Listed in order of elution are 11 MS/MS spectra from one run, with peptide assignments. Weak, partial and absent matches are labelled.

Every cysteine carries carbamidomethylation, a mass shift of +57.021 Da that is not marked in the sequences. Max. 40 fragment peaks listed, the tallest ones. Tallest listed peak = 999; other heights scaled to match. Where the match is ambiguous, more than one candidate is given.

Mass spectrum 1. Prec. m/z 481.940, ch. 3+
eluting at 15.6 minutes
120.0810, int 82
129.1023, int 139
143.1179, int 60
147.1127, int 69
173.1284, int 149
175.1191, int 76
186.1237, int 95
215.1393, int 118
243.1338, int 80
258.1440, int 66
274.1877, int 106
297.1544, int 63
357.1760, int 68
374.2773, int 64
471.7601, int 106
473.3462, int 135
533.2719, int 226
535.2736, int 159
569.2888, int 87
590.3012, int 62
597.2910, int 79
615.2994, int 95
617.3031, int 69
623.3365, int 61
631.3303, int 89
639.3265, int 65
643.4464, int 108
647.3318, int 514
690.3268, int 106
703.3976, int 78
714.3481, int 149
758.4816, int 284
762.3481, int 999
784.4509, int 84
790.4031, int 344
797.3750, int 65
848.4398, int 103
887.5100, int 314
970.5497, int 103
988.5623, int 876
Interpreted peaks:
- y1-H2O, 129.10
- y1, 147.11
- a2, 215.14
- b2, 243.13
- b3, 357.18
- y3, 374.28
- y4, 473.35
- y6, 643.45
- y7, 758.48
- y8, 887.51
- y9-H2O, 970.55
- y9, 988.56
Ranking:
1. LENVTEDGLVVKK [99%]
Modified residues: none | Matched intensity: 36% | Cleavages seen: 9 of 12 | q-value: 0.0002 | Precursor neutral mass: 1442.798 Da | Order not fixed by the main ion series: L1-E2, G8-L9, V11-K12

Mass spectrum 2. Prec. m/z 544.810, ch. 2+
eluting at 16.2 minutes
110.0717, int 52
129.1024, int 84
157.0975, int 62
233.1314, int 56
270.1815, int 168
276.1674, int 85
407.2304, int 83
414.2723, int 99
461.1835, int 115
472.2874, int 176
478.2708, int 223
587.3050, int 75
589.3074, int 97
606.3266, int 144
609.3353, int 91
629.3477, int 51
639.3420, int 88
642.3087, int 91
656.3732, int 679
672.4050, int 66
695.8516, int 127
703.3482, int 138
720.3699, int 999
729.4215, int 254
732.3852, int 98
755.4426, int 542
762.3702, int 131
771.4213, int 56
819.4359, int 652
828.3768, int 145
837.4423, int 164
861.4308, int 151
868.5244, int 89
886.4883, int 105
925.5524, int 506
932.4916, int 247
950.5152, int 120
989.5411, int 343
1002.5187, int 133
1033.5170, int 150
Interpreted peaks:
- a2, 129.10
- b2, 157.10
- b3, 270.18
- y3, 407.23
- y4-CH4SO, 414.27
- internal NQAM(ox), 461.18
- y4, 478.27
- y5-NH3, 589.31
- y5, 606.33
- y6-CH4SO, 656.37
- y6-NH3, 703.35
- y6, 720.37
- y7-CH4SO, 755.44
- y7, 819.44
- y8-CH4SO, 868.52
- y9, 989.54
Ranking:
1. VGLVNQAM(ox)IK [99%]
Modified residues: oxidation on M8 | Matched intensity: 58% | Cleavages seen: 7 of 9 | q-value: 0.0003 | Precursor neutral mass: 1087.605 Da | Order not fixed by the main ion series: M8-K10

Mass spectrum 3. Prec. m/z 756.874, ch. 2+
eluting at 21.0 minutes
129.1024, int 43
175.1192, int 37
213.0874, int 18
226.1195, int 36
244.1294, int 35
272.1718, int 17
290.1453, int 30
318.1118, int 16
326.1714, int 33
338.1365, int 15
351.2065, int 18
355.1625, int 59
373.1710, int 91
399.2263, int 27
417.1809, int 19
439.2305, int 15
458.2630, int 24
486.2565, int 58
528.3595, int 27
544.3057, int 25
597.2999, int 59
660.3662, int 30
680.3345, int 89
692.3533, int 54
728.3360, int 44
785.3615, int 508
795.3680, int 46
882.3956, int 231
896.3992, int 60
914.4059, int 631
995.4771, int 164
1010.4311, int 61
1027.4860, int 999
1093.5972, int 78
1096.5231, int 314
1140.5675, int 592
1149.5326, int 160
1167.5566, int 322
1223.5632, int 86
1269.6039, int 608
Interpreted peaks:
- y1, 175.12
- b2-H2O, 226.12
- b2, 244.13
- internal EGM, 318.11
- b3-H2O, 355.16
- b3, 373.17
- y3, 439.23
- a4, 458.26
- b4, 486.26
- y5, 597.30
- y6, 728.34
- y7, 785.36
- y8-H2O, 896.40
- y8, 914.41
- y9, 1027.49
- y10, 1140.57
- y11, 1269.60
Ranking:
1. DKEILEGMGTTYR [99%]
Modified residues: none | Matched intensity: 67% | Cleavages seen: 9 of 12 | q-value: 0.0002 | Precursor neutral mass: 1511.733 Da | Order not fixed by the main ion series: D1-K2, G9-T10, T11-Y12

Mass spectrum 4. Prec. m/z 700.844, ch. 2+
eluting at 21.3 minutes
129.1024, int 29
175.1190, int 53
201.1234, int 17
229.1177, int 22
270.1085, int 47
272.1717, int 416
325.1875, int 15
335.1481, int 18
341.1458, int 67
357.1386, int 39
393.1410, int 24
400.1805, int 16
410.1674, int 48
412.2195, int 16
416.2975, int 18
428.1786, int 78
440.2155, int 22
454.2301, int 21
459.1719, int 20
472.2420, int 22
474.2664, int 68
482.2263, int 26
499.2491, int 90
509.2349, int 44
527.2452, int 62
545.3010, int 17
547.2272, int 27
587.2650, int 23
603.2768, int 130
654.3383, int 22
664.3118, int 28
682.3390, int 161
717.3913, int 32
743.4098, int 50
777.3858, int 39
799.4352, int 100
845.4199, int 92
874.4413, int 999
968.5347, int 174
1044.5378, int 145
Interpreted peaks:
- y1, 175.12
- internal PGD, 270.11
- y2, 272.17
- internal PLN, 325.19
- internal PGDA, 341.15
- b4, 357.14
- internal NYD, 393.14
- a5, 400.18
- b5-H2O, 410.17
- b5, 428.18
- internal PGDAV, 440.22
- a6, 499.25
- b6-H2O, 509.23
- b6, 527.25
- internal PLNYD, 603.28
- y5, 664.31
- y6, 777.39
- y7, 874.44
- y9, 1044.54
Ranking:
1. SPGDAVPLNYDPR [99%]
Modified residues: none | Matched intensity: 71% | Cleavages seen: 7 of 12 | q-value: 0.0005 | Precursor neutral mass: 1399.673 Da | Order not fixed by the main ion series: S1-D4, N9-D11

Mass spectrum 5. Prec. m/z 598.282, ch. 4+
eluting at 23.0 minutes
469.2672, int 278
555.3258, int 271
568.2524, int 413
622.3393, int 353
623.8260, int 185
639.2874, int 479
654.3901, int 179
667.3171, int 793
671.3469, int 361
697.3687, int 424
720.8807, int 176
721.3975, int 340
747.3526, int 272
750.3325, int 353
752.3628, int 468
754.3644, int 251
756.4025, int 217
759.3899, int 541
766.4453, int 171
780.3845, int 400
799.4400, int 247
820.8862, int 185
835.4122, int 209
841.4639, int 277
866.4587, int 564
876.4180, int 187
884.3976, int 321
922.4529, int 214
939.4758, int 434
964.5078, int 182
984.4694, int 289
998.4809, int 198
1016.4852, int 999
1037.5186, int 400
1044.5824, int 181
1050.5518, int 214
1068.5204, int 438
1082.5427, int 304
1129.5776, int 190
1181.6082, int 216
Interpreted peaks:
- y10 2+, 623.83
- y11 2+, 697.37
- b6, 750.33
- y13 2+, 820.89
- y14-NH3 2+, 876.42
Ranking:
1. VPFYDQSCFEEEKKVEVEK [60%]
Precursor neutral mass: 2389.099 Da

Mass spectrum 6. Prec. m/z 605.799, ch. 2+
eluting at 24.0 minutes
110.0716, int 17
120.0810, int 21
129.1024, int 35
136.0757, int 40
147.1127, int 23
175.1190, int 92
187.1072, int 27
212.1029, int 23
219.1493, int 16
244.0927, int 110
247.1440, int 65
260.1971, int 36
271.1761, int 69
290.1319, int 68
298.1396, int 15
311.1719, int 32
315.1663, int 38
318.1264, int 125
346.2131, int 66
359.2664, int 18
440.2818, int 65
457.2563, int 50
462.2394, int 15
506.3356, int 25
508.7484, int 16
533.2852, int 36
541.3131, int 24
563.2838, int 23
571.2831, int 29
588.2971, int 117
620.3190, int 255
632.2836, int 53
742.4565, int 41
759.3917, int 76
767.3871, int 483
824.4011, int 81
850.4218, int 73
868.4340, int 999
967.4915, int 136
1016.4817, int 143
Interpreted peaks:
- imm. F, 120.08
- y1, 175.12
- b3, 244.09
- internal SQV, 315.17
- y4, 533.29
- y5, 620.32
- y6, 767.39
- y7-H2O, 850.42
- y7, 868.43
Ranking:
1. AGDVTFSQVMR [99%]
Modified residues: none | Matched intensity: 57% | Cleavages seen: 6 of 10 | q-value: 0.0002 | Precursor neutral mass: 1209.583 Da | Order not fixed by the main ion series: A1-D3, Q8-M10

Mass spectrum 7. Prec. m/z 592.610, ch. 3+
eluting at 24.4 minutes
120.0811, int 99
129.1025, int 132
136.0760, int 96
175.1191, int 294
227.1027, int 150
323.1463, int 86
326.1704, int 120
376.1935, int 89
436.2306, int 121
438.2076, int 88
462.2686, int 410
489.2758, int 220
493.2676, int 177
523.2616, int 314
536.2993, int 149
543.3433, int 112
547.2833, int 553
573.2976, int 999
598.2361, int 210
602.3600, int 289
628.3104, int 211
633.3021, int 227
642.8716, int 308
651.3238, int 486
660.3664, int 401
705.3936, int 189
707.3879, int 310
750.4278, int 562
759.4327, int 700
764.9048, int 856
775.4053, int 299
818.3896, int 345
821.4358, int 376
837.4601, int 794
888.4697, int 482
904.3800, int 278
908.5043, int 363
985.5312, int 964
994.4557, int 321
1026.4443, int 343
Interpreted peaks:
- imm. F, 120.08
- y1, 175.12
- y6 2+, 326.17
- y4, 436.23
- b5, 438.21
- y5, 523.26
- b6, 598.24
- y6-H2O, 633.30
- y6, 651.32
- y9, 994.46
- b10, 1026.44
Ranking:
1. SHGGVCIADEVQSGFGR [99%]
Modified residues: only the fixed ones | Matched intensity: 19% | Cleavages seen: 8 of 16 | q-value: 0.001 | Precursor neutral mass: 1774.808 Da | Order not fixed by the main ion series: S1-V5, I7-A8, D9-E10, G14-G16
Further peaks fit a co-eluting peptide: VVPEVIGVTDR, charge 2, m/z 592.34; its peaks: y5 547.28, y6 660.37, y7 759.43, y9 985.53

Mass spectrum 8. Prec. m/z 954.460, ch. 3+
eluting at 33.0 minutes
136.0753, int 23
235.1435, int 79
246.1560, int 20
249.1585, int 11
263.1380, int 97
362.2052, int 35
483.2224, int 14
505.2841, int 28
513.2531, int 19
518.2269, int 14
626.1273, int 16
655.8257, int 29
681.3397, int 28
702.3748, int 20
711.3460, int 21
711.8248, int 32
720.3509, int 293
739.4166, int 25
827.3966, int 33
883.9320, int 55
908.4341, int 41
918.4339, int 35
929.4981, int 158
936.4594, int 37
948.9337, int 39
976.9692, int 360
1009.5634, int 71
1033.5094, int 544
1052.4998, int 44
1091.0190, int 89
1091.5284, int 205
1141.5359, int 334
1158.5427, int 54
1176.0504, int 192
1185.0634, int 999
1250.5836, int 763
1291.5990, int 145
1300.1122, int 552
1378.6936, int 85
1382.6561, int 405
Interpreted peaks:
- imm. Y, 136.08
- a2, 235.14
- y2, 246.16
- b2, 263.14
- b3, 362.21
- y8 2+, 505.28
- y11 2+, 655.83
- y12-H2O 2+, 711.35
- y12-NH3 2+, 711.82
- y12 2+, 720.35
- y6, 739.42
- y14 2+, 827.40
- y15 2+, 883.93
- y17 2+, 976.97
- y8, 1009.56
- y18 2+, 1033.51
- y19 2+, 1091.02
- y19 2+ isotope, 1091.53
- y20 2+, 1141.54
- y21-H2O 2+, 1176.05
- y21 2+, 1185.06
- y22 2+, 1250.58
- y23-NH3 2+, 1291.60
- y23 2+, 1300.11
Ranking:
1. YVVMSTDLGELVDEGEDNRHKVEAR [99%]
Modified residues: none | Matched intensity: 83% | Cleavages seen: 14 of 24 | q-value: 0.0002 | Precursor neutral mass: 2860.358 Da | Order not fixed by the main ion series: Y1-V2, G9-E10, V12-D13, G15-D17, N18-R19, H20-E23, A24-R25

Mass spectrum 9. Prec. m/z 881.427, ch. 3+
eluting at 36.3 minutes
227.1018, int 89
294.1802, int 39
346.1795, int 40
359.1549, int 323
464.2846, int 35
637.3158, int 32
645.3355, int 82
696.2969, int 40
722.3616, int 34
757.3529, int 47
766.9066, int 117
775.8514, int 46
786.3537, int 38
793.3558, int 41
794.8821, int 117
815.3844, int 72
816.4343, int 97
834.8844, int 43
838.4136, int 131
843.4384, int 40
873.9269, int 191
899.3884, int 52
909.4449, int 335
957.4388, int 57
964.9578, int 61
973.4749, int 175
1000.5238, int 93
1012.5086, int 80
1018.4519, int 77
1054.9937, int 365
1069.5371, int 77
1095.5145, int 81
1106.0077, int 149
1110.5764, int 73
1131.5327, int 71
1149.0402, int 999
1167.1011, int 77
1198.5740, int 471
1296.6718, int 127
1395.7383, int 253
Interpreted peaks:
- b3, 346.18
- y13-NH3 2+, 722.36
- y15 2+, 794.88
- y16 2+, 838.41
- y17 2+, 873.93
- y18 2+, 909.44
- y19-NH3 2+, 964.96
- y19 2+, 973.47
- y20 2+, 1054.99
- y22 2+, 1149.04
- y23 2+, 1198.57
Ranking:
1. M(ox)VVSTYQAASGAGAAAMEELRQQTR [90%]
Modified residues: oxidation on M1 | Matched intensity: 54% | Cleavages seen: 8 of 24 | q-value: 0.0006 | Precursor neutral mass: 2641.259 Da | Order not fixed by the main ion series: M1-V2, S4-T5, G11-R25

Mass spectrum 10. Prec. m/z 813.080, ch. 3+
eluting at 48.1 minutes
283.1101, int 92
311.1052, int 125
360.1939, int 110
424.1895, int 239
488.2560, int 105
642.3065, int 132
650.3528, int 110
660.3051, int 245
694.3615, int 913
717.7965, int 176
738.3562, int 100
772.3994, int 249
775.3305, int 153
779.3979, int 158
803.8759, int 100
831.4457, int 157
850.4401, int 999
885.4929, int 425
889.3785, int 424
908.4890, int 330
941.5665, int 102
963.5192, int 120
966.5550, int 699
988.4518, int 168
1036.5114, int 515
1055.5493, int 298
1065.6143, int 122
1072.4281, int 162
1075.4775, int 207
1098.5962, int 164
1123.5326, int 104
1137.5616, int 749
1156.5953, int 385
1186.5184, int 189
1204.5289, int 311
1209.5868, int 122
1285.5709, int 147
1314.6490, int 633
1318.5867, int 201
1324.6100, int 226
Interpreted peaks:
- b6, 650.35
- y6, 694.36
- b7, 779.40
- b8, 850.44
- y8, 908.49
- b9, 963.52
- y9, 1055.55
- b21-NH3 2+, 1123.53
- y10, 1156.60
- y12, 1314.65
Ranking:
1. HNLTLAEALCGTTFTIPHLDGR [90%]
Modified residues: only the fixed ones | Matched intensity: 37% | Cleavages seen: 9 of 21 | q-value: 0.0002 | Precursor neutral mass: 2436.218 Da | Order not fixed by the main ion series: H1-A6, G11-T12, T15-I16, P17-R22

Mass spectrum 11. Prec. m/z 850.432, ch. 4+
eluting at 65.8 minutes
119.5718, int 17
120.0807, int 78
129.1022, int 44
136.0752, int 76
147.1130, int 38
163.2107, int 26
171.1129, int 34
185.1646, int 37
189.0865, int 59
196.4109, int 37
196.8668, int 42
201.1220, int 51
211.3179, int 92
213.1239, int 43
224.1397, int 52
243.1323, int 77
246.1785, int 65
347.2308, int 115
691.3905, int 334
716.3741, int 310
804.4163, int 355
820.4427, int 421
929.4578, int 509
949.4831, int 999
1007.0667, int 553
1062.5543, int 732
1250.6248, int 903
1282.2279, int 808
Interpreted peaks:
- y1-H2O, 129.10
- y1, 147.11
- a2, 185.16
- internal ST, 189.09
- internal LS, 201.12
- internal LE, 243.13
- y2, 246.18
- y3, 347.23
- y7, 691.39
- y8, 820.44
- y9, 949.48
- y10, 1062.55
- y12, 1250.62
Ranking:
1. VLM(ox)TLSAAADTMALSSLEVDLSTIEEGSTVTVK [60%]
2. VLMTLSAAADTM(ox)ALSSLEVDLSTIEEGSTVTVK [30%]
Precursor neutral mass: 3397.699 Da

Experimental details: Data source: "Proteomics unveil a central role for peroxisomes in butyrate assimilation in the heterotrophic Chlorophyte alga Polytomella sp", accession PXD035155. Taxonomy: Polytomella sp. SAG 198.80. The study asks which metabolic pathways let the non-photosynthetic green alga Polytomella sp. assimilate butyrate, a volatile fatty acid found in dark fermentation effluents. Cells were grown on acetate or butyrate at 1 gC/L, sampled in exponential phase and compared by label-free quantitative proteomics, with three biological replicates per carbon source. Conditions of this sample: strain: SAG 198.80; material: cells; medium: HBP medium with butyrate (1 gC/L); time: exponential growth phase. Protease used: trypsin. Acquired on Q Exactive HF.